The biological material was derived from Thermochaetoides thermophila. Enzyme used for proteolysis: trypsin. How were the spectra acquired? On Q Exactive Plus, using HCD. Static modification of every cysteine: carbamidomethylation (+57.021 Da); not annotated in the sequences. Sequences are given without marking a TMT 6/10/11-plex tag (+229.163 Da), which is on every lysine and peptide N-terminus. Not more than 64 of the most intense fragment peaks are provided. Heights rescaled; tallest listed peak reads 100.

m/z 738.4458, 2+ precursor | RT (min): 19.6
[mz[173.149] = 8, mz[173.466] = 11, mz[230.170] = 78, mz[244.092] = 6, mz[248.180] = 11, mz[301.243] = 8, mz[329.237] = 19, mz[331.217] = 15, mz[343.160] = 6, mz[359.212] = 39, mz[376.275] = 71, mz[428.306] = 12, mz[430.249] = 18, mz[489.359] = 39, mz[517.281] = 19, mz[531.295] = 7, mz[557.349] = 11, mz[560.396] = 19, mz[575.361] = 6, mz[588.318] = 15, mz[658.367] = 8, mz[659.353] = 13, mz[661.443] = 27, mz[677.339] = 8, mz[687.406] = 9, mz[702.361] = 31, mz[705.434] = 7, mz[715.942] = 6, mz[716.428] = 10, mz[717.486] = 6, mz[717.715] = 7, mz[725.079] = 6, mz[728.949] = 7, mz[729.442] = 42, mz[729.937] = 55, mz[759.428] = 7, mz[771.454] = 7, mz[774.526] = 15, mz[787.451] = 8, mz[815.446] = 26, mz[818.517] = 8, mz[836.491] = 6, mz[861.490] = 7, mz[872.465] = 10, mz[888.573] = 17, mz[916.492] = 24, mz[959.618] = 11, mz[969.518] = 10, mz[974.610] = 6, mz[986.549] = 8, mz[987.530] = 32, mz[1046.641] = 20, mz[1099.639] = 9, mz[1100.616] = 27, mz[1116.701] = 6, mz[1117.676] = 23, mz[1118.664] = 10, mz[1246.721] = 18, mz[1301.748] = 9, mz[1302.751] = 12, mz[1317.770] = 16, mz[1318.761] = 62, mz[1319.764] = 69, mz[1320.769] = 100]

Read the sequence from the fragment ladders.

The neutral mass calculated from the precursor m/z 738.4458 and charge 2+ is 1474.877 Da.

y ladder from the C-terminus, baseline water + proton = 19.018:
y1 376.275: +357.257 = K(+229.16)
y2 489.359: +113.084 = L/I
y3 560.396: +71.037 = A
y4 661.443: +101.047 = T
y5 774.526: +113.083 = L/I
y6 888.573: +114.047 = N
y8 1046.641: +158.068 = a gap that may be A + S, or G + T (this step gives no order)
y9 1117.676: +71.035 = A
Subtract the last y ion from the whole peptide (MH+): 358.21 = E with the terminal +229.16

Stepping through the b ions from the N-terminus, beginning from a proton (1.007):
b1 359.212: +358.205 = E with the terminal +229.16
b2 430.249: +71.037 = A
b3 517.281: +87.032 = S
b4 588.318: +71.037 = A
b5 702.361: +114.043 = N
b6 815.446: +113.085 = L/I
b7 916.492: +101.046 = T
b8 987.530: +71.038 = A
b9 1100.616: +113.086 = L/I
(MH+ - H2O) less the final b ion: 357.26 = K(+229.16)

The matching sequence is EASANLTALK, which has a calculated mass of 1474.876 Da. Note that the steps do not separate L from I.

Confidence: 99%
Ions assigned: y1 at 376.275; y2 at 489.359; y3 at 560.396; y4 at 661.443; y5 at 774.526; y6 at 888.573; y8 at 1046.641; y9 at 1117.676; b1 at 359.212; b2 at 430.249; b3 at 517.281; b4 at 588.318; b5 at 702.361; b6 at 815.446; b7 at 916.492; b8 at 987.530; b9 at 1100.616; b8-H2O at 969.518; a1 at 331.217; a6 at 787.451; parent-H2O^2 at 729.442; parent-NH3^2 at 729.937; tag ion at 230.170